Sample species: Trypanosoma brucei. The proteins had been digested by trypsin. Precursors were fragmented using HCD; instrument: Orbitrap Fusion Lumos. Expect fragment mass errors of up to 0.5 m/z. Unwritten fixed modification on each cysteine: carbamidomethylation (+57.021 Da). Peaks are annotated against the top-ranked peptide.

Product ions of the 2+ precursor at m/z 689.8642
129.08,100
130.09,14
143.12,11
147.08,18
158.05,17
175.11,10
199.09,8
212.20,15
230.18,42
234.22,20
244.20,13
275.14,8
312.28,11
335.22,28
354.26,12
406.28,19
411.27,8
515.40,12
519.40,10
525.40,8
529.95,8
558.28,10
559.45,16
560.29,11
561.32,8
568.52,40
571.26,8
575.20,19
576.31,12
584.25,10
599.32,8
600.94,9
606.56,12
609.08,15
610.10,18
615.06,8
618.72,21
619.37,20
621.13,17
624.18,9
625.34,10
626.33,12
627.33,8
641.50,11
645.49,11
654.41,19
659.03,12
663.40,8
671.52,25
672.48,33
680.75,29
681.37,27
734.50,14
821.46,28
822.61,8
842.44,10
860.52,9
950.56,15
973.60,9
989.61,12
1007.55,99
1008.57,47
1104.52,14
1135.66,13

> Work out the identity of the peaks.
147.08 (y1), 234.22 (y2), 335.22 (y3), 406.28 (y4), 519.40 (y5), 734.50 (y8), 821.46 (y9), 950.56 (y10), 1007.55 (y11), 1135.66 (y12), 568.52 (y12²⁺), 654.41 (y14²⁺), 143.12 (b2), 244.20 (b3), 558.28 (b6), 860.52 (b10), 973.60 (b11), 129.08 (y1-H2O), 354.26 (b4-H2O), 842.44 (b10-H2O), 645.49 (b7 or y14-H2O²⁺), 680.75 (prec-H2O²⁺), 822.61 (y9 isotope), 1008.57 (y11 isotope)

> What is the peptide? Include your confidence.
1. AATKGESGASLATSK, probability 0.99

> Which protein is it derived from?
DNA repair protein, putative (Tb11.01.0530, Q384L8), residues 707 to 721.

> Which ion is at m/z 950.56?
m/z: 950.56 | Ion: y10 | Description: the last 10 residues (ESGASLATSK), charge 1+

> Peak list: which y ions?
y1, y2, y3, y4, y5, y8, y9, y10, y11, y12 and y14.